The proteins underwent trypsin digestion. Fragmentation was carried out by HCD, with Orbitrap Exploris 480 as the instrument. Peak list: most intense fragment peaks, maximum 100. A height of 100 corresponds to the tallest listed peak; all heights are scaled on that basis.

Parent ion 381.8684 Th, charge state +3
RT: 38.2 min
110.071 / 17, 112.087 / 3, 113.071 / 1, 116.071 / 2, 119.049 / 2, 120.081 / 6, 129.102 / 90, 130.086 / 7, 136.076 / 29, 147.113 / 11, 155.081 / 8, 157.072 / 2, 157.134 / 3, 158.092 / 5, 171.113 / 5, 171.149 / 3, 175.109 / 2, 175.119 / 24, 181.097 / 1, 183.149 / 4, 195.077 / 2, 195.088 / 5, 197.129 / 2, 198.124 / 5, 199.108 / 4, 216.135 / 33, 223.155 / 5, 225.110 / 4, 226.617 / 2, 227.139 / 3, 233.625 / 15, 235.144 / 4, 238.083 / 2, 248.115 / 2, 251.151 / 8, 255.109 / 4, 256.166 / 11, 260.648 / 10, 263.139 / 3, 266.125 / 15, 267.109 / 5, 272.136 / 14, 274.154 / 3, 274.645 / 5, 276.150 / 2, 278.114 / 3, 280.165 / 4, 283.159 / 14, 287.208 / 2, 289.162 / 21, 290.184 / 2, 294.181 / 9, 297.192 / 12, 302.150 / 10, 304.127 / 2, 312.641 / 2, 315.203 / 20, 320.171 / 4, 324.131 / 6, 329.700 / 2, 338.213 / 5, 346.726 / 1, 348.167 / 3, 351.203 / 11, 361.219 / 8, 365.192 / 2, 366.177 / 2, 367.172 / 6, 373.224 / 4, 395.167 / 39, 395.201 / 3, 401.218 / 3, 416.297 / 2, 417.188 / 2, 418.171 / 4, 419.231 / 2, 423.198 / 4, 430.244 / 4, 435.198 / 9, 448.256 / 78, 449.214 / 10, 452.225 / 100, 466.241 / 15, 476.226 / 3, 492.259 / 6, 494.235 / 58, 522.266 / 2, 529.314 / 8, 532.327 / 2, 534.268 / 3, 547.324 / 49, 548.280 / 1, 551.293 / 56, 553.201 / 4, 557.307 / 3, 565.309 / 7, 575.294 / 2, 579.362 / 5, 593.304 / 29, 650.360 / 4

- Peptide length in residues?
  Residue count: 10.

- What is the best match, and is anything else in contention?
  AGHEVVVYNR
Estimated confidence: 0.99

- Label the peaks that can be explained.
  175.119 -> y1+, 289.162 -> y2+, 452.225 -> y3+, 226.617 -> y3++, 551.293 -> y4+, 276.150 -> y4++, 650.360 -> y5+, 266.125 -> b3+, 395.167 -> b4+, 494.235 -> b5+, 593.304 -> b6+, 158.092 -> y1-NH3+, 272.136 -> y2-NH3+, 435.198 -> y3-NH3+, 534.268 -> y4-NH3+, 248.115 -> b3-H2O+, 476.226 -> b5-H2O+, 575.294 -> b6-H2O+, 367.172 -> a4+, 466.241 -> a5+, 565.309 -> a6+, 195.088 -> int(GH), 235.144 -> int(VY-CO), 263.139 -> int(VY), 267.109 -> int(HE), 278.114 -> int(YN), 324.131 -> int(GHE), 348.167 -> int(HEV-H2O), 366.177 -> int(HEV), 423.198 -> int(GHEV), 110.071 -> H immonium, 112.087 -> R-NH3 immonium, 136.076 -> Y immonium

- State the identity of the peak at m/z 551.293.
  Peak m/z 551.293 -> y4+: the last 4 residues (VYNR), charge 1+.

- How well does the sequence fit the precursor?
  Using the theoretical m/z of 381.8684, one obtains an error of +0.1 ppm.